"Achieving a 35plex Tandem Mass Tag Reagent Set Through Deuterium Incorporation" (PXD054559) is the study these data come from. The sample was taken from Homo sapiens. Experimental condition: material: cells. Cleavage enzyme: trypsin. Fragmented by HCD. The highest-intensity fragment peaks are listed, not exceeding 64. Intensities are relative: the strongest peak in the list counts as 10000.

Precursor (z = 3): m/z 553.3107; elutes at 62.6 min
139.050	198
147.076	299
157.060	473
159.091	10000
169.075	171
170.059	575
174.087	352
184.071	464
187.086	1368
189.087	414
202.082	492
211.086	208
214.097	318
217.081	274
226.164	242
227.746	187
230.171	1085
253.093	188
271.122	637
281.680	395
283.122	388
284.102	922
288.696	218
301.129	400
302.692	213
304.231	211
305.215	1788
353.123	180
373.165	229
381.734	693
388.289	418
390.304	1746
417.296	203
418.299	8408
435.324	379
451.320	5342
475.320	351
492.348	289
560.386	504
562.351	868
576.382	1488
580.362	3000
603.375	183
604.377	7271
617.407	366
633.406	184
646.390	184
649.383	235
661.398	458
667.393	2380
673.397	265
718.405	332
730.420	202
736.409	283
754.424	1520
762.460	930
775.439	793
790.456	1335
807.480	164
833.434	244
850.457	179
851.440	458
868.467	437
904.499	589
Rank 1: [TMTpro]-LWWNSSEK[TMTpro] (secure, 99%)
Modifications: a TMTpro tag on the N-terminus and a TMTpro tag on K8 | Theoretical neutral mass: 1656.9121 Da | Intensity explained: 79% | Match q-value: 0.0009 | Source protein: E3 ubiquitin-protein ligase listerin (LTN1, O94822) | Residues: 1581-1588 | Order not shown by the fragments: none
Identified fragments: imm W (159.091); int NS-28 (174.087); int NS-18 (184.071); int SE-28 (189.087); int NS (202.082); int SE (217.081); y(1)^2 (226.164); y(2)-18^2 (281.680); int WN (301.129); whole tag (305.215); int WW (373.165); a(1) (390.304); b(1) (418.299); y(1) (451.320); y(2)-18 (562.351); a(2) (576.382); y(2) (580.362); b(2) (604.377); y(3)-18 (649.383); y(3) (667.393); y(4)-18 (736.409); y(4) (754.424); a(3) (762.460); b(3) (790.456); y(5)-18 (850.457); y(5)-17 (851.440); y(5) (868.467); b(4) (904.499)